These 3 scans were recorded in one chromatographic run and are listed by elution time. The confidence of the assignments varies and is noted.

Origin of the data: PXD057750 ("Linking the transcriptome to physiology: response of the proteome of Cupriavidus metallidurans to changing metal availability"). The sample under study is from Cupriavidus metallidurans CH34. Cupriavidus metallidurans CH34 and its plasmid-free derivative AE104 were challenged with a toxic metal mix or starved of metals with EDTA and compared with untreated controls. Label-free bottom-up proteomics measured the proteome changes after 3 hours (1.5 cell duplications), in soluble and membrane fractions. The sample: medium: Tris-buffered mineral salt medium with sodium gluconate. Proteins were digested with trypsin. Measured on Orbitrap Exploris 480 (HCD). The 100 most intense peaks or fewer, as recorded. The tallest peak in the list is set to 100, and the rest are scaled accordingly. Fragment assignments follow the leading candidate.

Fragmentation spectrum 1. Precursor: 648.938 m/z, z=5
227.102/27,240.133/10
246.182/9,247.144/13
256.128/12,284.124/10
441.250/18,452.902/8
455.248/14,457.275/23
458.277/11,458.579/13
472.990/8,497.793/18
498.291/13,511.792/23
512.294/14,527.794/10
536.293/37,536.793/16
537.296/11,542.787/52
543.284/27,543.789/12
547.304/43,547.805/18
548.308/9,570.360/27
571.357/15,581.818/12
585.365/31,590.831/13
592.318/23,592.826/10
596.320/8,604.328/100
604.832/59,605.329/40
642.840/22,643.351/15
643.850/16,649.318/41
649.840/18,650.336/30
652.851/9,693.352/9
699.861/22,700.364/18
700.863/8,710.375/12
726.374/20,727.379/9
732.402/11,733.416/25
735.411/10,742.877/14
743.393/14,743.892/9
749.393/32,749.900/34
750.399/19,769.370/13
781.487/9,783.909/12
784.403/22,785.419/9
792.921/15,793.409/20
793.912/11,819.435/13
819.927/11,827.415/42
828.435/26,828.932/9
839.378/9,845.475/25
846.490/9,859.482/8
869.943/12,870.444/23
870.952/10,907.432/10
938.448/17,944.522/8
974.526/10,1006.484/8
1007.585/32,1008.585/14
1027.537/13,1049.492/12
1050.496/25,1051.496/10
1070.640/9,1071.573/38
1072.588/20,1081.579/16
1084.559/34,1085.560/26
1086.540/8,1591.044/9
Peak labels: 246.182 = y2 +VK | 726.374 = y6 | 827.415 = y7 +T | 1027.537 = y9 +SI | 1084.559 = y10 +G | 542.787 = y10(2+) | 592.318 = y11(2+) +V | 642.840 = y12(2+) +T | 742.877 = y14(2+) +AE | 793.409 = y15(2+) +T | 457.275 = b4 | 570.360 = b5 +I | 733.416 = b6 +Y | 944.522 = b8 +PN | 1081.579 = b9 +H | 699.861 = b12(2+) +PYG | 749.393 = b13(2+) +V | 792.921 = b14(2+) +S | 828.435 = b15(2+) +A | 240.133 = b2-H2O | 783.909 = b14-H2O(2+) | 784.403 = b14-NH3(2+) | 819.435 = b15-H2O(2+) | 869.943 = b16-H2O(2+) | 870.444 = b16-NH3(2+) | 458.277 = b4 isotope | 543.284 = y10(2+) isotope | 543.789 = y10(2+) 2nd isotope | 700.364 = b12(2+) isotope | 700.863 = b12(2+) 2nd isotope | 727.379 = y6 isotope | 749.900 = b13(2+) isotope | 750.399 = b13(2+) 2nd isotope | 793.912 = y15(2+) isotope | 828.932 = b15(2+) isotope | 870.952 = b16-NH3(2+) isotope | 1085.560 = y10 isotope
Sequence: [Carbamidomethyl]-LSKAIYPNHPYGVSATAETVGSITHDDLVK (45%); else LSK[Carbamidomethyl]AIYPNHPYGVSATAETVGSITHDDLVK (30%)
Positional isomers that this scan does not fully resolve.

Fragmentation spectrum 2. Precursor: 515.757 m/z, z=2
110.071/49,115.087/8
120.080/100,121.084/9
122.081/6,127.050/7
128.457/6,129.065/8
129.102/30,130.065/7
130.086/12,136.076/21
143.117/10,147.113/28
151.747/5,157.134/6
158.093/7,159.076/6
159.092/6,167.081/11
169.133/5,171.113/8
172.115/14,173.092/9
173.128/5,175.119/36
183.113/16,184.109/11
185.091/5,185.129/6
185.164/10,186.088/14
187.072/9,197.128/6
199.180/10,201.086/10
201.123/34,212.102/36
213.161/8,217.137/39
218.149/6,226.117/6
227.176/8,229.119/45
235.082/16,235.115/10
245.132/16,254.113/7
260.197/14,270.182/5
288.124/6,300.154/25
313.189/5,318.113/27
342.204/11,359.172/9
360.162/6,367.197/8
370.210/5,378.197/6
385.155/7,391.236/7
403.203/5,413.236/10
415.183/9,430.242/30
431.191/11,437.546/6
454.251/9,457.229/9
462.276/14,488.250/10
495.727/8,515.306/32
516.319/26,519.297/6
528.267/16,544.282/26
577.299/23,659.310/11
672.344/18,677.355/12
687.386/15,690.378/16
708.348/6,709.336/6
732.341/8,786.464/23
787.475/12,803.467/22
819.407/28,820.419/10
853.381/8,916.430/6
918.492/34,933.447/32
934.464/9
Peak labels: 175.119 = y1 +R | 430.242 = y4 +PTG | 544.282 = y5 +N | 672.344 = y6 +Q | 819.407 = y7 +F | 933.447 = y8 +N | 212.102 = b2 +PN | 359.172 = b3 +F | 158.093 = y1-NH3 | 916.430 = y8-NH3 | 184.109 = a2 | 120.080 = immonium F | 121.084 = immonium F isotope
Sequence: PNFQNPTGR (99%)
Modified residues: none
Intensity explained: 25%
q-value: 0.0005
Stretches of unproven order: P6-G8

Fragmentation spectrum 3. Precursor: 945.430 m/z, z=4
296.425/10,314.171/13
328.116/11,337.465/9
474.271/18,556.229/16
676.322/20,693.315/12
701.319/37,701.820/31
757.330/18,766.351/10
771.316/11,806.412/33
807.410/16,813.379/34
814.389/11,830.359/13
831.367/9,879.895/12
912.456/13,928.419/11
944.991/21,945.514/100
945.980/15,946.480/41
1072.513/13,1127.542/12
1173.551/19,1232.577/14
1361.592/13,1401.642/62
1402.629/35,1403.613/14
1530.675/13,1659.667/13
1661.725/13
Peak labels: 474.271 = y4 | 676.322 = y6 +SD | 813.379 = y7 +H | 912.456 = y8 +V | 1173.551 = y10 +TC[Carbamidomethyl] | 1401.642 = y12 +PM | 701.319 = y12(2+) | 1530.675 = y13 +E | 830.359 = y14(2+) +E | 879.895 = y15(2+) +V | 693.315 = b7 | 806.412 = b8 +L | 1232.577 = b12 | 757.330 = y13-NH3(2+) | 314.171 = int(IEA) | 328.116 = int(PDD) | 556.229 = int(PDDVE) | 701.820 = y12(2+) isotope | 807.410 = b8 isotope | 814.389 = y7 isotope
Sequence: FSASGDKLPDDVESQIEAMVEEPMTC[Carbamidomethyl]VHSDELGR (90%)
Modified residues: carbamidomethylation on C26
Intensity explained: 54%
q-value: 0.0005
Stretches of unproven order: F1-K7, P9-V12, E13-M19, P23-M24, T25-C26, S29-D30, E31-R34